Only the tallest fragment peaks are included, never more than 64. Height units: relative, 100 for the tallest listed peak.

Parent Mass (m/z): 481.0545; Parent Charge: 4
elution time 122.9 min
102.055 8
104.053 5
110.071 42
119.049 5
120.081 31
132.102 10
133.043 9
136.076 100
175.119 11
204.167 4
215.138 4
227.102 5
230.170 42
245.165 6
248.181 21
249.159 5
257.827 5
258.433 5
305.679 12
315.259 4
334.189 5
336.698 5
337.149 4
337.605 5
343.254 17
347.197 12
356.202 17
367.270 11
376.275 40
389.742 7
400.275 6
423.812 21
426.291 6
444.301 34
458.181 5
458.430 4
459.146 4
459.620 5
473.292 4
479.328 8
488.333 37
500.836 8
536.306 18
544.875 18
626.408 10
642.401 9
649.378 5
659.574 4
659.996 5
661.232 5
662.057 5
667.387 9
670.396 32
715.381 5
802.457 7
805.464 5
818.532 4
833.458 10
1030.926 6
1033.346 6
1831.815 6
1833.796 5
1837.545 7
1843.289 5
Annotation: 376.275: y_1 +K[+229.1629] | 367.270: y_2 2+ +K[+229.1629] | 423.812: y_3 2+ +L | 488.333: y_4 2+ +E | 544.875: y_5 2+ +L | 626.408: y_6 2+ +Y | 343.254: b_1 +[+229.1629]-L | 444.301: b_2 +T | 670.396: b_4 +PE | 833.458: b_5 +Y | 479.328: y_4-H2O 2+ | 426.291: b_2-H2O | 315.259: a_1 | 642.401: a_4 | 805.464: a_5 | 227.102: PE internal | 102.055: E immonium | 136.076: Y immonium | 230.170: cleaved tag
Call: [+229.1629]-LTPEYLELK[+229.1629]K[+229.1629] (prob. 99%)
Modified residues: a TMT 6/10/11-plex tag on the N-terminus, a TMT 6/10/11-plex tag on K9 and a TMT 6/10/11-plex tag on K10
Formula: C82[13C]12H156N15[15N]3O23
Monoisotopic mass: 1920.1904 Da
Precursor error: -0.8 ppm
Explained intensity: 53%
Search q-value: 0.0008
Protein's organism: Mus musculus
Measured neutral mass: 1920.189 Da
Residues the ladder does not order: P3-E4

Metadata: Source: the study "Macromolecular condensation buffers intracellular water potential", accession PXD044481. The sample is from Mus musculus. Conditions of this sample: material: primary lung fibroblasts; tmt channels: control, hypoosmotic, hyperosmotic, low temperature, high temperature (duplicates) mixed in one run. The protease used was trypsin. Tandem mass spectra were obtained on Q Exactive by means of HCD fragmentation.